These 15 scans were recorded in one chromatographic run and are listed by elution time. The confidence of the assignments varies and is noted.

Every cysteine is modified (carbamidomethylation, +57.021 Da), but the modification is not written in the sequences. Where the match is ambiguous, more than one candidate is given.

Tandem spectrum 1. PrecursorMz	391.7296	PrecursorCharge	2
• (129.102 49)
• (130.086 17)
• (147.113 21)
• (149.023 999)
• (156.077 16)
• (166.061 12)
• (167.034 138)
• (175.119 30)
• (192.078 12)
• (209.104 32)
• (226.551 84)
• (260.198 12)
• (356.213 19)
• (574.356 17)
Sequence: AHKGELK - good, 85%
Ions assigned: 147.113 is y1 | 260.198 is y2 | 574.356 is y5 | 356.213 is y6++ | 209.104 is b2 | 129.102 is y1-H2O | 130.086 is y1-NH3

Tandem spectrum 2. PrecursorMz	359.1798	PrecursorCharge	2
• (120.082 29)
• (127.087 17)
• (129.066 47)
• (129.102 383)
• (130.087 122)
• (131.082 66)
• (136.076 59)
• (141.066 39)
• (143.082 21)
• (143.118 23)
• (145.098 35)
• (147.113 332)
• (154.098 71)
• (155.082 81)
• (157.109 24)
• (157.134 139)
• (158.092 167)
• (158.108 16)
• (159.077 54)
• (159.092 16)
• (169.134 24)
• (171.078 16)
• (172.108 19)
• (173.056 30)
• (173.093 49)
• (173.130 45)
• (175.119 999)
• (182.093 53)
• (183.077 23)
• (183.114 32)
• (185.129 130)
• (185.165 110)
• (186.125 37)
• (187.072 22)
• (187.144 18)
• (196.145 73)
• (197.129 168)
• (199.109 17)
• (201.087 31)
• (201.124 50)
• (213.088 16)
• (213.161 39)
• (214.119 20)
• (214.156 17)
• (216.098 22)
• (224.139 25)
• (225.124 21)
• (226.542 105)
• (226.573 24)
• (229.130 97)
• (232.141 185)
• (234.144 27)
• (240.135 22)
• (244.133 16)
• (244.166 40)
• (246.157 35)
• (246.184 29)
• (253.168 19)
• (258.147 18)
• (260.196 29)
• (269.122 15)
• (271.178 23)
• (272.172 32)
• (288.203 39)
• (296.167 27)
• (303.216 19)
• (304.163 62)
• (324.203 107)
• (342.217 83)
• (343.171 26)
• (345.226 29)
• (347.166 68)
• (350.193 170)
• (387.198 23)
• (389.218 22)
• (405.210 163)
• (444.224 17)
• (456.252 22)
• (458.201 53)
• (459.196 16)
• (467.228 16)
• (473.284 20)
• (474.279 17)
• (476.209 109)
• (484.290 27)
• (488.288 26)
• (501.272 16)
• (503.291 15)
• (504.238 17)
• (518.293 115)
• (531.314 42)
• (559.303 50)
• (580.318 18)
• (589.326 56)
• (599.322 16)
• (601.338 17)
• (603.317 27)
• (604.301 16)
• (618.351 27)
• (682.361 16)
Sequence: no confident match

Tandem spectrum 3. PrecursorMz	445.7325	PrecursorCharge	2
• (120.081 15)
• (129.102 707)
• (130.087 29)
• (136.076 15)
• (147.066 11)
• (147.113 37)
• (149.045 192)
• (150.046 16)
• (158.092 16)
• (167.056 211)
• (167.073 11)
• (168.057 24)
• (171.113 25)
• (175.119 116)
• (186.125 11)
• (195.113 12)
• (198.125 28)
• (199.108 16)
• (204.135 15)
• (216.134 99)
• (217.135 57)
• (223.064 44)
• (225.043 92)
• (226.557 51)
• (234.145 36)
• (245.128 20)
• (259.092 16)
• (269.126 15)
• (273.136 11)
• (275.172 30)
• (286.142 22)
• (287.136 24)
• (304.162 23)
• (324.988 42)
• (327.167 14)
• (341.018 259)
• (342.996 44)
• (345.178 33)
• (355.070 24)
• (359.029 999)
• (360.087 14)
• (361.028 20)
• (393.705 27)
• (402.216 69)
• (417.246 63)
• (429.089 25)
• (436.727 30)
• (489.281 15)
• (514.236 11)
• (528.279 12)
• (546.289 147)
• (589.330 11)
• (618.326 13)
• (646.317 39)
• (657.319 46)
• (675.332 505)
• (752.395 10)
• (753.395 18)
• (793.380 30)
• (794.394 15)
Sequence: TKDEIER - speculative, 25%; else TKDELER - speculative, 25%
The I/L forms fit the peaks equally well.
Ions assigned for the first candidate: 175.119 is y1 | 304.162 is y2 | 417.246 is y3 | 546.289 is y4 | 345.178 is b3 | 158.092 is y1-NH3 | 287.136 is y2-NH3 | 528.279 is y4-H2O | 327.167 is b3-H2O | 436.727 is p-H2O++

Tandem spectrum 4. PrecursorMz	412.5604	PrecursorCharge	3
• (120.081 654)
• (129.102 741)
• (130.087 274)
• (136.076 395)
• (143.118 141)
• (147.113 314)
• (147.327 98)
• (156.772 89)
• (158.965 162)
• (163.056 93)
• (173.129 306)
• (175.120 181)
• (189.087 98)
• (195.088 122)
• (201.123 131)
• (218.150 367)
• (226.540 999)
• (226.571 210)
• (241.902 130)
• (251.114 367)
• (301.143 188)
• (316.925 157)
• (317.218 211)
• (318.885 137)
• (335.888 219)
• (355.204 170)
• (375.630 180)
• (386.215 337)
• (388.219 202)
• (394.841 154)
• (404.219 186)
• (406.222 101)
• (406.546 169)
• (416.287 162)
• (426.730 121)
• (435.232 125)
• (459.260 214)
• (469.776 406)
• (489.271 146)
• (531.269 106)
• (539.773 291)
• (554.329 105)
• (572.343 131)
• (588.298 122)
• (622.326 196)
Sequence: unassigned

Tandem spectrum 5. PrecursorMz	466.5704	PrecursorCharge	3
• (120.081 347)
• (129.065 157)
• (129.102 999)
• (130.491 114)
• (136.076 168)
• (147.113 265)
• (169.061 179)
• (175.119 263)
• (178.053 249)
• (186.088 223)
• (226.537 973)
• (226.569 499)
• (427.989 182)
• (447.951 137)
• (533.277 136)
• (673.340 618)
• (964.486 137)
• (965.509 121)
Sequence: GQFTYKPNTWR - good, 95%
Ions assigned: 175.119 is y1 | 673.340 is y5 | 964.486 is y7 | 533.277 is y8++ | 186.088 is b2 | 169.061 is b2-NH3 | 120.081 is imm. F | 136.076 is imm. Y

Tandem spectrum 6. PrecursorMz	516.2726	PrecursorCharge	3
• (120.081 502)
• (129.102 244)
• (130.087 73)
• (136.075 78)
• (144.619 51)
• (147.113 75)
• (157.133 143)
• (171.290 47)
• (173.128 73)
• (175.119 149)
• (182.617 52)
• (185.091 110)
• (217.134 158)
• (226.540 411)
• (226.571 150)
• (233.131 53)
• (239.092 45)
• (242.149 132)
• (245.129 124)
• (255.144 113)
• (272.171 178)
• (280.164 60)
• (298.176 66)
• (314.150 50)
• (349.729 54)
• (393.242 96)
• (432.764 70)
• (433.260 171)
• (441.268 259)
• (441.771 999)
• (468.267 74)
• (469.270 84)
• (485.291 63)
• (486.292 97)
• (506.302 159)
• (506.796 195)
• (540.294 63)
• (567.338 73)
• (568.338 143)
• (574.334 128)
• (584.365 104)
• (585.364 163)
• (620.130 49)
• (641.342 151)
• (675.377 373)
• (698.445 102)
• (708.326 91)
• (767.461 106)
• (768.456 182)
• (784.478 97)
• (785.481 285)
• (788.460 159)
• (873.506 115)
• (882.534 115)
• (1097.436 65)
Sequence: KHEPSEVVTFAFR - fair, 80%
Ions assigned: 175.119 is y1 | 540.294 is y4 | 641.342 is y5 | 708.326 is b6 | 120.081 is imm. F

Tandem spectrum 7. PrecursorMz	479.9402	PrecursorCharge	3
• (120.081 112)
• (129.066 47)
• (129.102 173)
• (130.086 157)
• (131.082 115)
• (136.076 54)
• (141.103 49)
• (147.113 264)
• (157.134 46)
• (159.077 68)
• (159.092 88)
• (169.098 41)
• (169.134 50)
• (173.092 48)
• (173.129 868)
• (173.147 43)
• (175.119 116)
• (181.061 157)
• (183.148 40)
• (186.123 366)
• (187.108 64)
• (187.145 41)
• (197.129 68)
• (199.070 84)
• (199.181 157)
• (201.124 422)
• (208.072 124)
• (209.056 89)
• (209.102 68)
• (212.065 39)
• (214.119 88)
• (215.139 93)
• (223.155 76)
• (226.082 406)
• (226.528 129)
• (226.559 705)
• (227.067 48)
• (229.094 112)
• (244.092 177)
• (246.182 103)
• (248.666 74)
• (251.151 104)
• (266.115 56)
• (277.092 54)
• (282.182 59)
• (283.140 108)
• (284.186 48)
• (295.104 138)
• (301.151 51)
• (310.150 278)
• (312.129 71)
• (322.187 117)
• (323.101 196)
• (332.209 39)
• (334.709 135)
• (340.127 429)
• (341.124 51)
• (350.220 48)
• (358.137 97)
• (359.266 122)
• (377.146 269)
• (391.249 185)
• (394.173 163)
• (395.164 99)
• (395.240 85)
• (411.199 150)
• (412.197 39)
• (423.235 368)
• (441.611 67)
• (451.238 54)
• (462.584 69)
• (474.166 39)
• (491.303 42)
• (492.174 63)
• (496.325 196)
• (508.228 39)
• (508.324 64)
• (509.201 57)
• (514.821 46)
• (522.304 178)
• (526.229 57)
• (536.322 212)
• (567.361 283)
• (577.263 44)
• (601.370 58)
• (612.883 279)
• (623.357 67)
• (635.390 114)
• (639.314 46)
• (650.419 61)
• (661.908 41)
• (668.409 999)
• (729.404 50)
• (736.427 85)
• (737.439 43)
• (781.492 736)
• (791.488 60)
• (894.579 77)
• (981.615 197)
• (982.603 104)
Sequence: none found

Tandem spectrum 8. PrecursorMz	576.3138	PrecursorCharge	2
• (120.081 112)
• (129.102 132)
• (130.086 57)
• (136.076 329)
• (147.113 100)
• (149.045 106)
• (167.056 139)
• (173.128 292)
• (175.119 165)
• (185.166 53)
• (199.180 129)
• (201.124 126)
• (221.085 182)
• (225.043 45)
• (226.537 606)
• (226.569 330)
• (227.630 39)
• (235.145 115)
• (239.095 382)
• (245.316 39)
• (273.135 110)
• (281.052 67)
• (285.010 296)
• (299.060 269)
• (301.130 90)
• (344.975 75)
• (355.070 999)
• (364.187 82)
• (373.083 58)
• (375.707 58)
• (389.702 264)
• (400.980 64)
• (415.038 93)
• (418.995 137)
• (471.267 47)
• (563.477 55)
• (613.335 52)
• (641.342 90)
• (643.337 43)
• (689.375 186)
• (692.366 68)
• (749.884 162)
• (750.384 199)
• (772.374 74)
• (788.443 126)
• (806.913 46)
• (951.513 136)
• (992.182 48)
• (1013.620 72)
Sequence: no confident match

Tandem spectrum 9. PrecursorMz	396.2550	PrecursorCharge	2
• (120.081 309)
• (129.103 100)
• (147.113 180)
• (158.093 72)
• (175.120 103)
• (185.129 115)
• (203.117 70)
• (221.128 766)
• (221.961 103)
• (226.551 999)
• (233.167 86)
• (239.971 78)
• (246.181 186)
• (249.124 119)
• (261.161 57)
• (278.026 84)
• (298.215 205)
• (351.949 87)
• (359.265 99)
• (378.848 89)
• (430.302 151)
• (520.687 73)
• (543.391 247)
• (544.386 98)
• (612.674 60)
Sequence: TFLALVK - good, 90%
Source protein: Alpha/beta-hydrolase (FOMPIDRAFT_1135699, S8EVL3) | Position in protein: 200-206
Ions assigned: 147.113 is y1 | 246.181 is y2 | 359.265 is y3 | 430.302 is y4 | 543.391 is y5 | 249.124 is b2 | 129.103 is y1-H2O | 221.128 is a2 | 185.129 is int LA | 233.167 is int FL-CO | 261.161 is int FL | 298.215 is int LAL | 120.081 is imm. F

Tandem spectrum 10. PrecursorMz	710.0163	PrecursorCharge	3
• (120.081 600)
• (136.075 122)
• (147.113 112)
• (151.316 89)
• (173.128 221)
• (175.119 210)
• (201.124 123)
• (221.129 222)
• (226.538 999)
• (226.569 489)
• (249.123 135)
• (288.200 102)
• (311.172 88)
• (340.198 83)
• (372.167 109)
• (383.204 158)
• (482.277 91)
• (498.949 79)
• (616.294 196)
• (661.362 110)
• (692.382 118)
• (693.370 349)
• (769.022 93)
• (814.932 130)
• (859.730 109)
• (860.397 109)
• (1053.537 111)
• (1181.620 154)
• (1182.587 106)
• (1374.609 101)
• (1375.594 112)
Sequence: SLFLVGHPSDGSAVQDDDLR - good, 85%
Ions assigned: 175.119 is y1 | 288.200 is y2 | 860.397 is y7 | 1374.609 is y13 | 201.124 is b2 | 1053.537 is b10 | 372.167 is y6-H2O++ | 173.128 is a2 | 120.081 is imm. F

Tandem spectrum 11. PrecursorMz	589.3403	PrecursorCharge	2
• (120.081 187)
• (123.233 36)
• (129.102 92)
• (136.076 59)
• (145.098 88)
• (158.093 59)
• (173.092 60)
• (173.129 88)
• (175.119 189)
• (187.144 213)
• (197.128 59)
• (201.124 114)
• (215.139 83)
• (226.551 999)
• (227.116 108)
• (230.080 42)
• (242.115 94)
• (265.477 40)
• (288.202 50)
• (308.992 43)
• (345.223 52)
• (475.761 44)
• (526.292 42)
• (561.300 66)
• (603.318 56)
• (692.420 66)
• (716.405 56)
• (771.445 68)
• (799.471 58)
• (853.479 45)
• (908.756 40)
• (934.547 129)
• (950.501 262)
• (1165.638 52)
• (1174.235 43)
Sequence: unknown

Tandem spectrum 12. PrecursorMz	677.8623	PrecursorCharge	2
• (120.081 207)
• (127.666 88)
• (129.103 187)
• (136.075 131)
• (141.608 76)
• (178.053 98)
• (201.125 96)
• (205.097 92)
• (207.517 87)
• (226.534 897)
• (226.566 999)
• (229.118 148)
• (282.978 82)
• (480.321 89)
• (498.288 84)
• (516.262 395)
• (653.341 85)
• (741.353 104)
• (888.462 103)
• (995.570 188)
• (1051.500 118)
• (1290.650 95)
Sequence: IDMPSGALGPLQR - tentative, 60%
Ions assigned: 995.570 is y10 | 498.288 is y10++ | 229.118 is b2 | 201.125 is a2

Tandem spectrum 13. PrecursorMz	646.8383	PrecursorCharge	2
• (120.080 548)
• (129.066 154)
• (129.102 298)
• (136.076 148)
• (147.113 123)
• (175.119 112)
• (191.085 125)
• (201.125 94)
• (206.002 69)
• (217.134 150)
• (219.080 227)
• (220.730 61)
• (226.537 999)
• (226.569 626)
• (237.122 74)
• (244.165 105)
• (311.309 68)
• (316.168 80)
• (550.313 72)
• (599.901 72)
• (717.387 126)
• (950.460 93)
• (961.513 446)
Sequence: none found

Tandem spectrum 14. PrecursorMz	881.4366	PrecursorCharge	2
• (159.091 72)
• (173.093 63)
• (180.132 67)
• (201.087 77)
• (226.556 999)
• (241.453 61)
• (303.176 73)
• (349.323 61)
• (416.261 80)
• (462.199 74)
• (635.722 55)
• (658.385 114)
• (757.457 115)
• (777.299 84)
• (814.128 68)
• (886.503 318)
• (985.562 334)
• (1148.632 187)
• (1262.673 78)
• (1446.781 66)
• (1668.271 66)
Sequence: AEDPGNYVEVIEIASR - tentative, 60%
Ions assigned: 1446.781 is y13 | 201.087 is b2 | 173.093 is a2

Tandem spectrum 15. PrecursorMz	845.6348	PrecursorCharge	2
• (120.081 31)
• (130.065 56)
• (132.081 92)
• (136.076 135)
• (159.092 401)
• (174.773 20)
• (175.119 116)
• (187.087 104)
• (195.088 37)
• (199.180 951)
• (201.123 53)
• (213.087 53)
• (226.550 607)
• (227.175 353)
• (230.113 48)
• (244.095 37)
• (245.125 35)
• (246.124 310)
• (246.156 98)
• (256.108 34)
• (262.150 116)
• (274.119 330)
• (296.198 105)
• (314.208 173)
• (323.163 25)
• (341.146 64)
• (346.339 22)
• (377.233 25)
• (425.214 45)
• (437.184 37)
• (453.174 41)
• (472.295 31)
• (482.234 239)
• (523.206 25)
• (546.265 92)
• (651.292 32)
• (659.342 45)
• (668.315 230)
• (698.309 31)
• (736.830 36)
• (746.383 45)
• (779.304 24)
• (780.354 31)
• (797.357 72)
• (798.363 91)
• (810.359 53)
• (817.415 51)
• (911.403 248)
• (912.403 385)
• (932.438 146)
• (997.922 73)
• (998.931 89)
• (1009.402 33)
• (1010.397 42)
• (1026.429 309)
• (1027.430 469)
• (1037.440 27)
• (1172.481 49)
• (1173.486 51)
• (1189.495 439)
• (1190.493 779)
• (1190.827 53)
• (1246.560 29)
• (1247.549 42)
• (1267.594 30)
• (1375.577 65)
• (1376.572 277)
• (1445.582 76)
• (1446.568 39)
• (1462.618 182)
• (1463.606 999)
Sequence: unidentified
Some peaks fit a peptide that may have been co-isolated: LISWYDNEWGYSR (2+), giving 175.119 is y1 | 227.175 is b2 | 262.150 is y2 | 314.208 is b3 | 425.214 is y3 | 482.234 is y4 | 668.315 is y5 | 797.357 is y6 | 911.403 is y7 | 1026.429 is y8 | 1189.495 is y9 | 1375.577 is y10

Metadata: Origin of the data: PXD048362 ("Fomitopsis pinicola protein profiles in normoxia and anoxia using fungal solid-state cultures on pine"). Sample origin: Fomitopsis pinicola. Proteolysis was carried out with trypsin. The instrument in this experiment was Orbitrap Exploris 480.